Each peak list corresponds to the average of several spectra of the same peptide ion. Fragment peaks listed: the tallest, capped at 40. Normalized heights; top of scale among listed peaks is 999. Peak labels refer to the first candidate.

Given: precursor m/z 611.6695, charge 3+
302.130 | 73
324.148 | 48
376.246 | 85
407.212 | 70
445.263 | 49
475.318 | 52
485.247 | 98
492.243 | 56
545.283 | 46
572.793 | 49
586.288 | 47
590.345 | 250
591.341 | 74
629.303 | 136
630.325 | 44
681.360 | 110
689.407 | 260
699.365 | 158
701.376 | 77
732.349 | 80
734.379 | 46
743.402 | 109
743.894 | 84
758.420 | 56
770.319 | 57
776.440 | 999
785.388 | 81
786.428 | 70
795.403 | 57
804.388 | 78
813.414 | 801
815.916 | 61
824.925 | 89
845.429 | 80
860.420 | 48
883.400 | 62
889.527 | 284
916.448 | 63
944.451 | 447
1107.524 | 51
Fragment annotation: y3+ +TKK 376.246, y4+ +V 475.318, y5+ +D 590.345, y6+ +V 689.407, y7+ +S 776.440, y8+ +L 889.527, y8++ 445.263, y13++ 743.402, y14++ +Y 824.925, b4+ 485.247, b5+ +T 586.288, b6+ +L 699.365, b7+ +N 813.414, b7++ 407.212, b8+ +M 944.451, b10++ +LS 572.793, y7-H2O+ 758.420, y13-H2O++ 734.379, y14-H2O++ 815.916, b6-H2O+ 681.360, b7-H2O+ 795.403, a8+ 916.448, internal-SVD 302.130, y5+ 13C 591.341, y13++ 13C 743.894
Candidate: AIYHTLNMLSVDVTKK
Chance of being right: 99%
Not ruled out: none close
Cleavages seen: 12 of 15
Order taken from the database: A1-I2, T14-K16

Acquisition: Species: Zea mays. Peptides were fragmented with CID.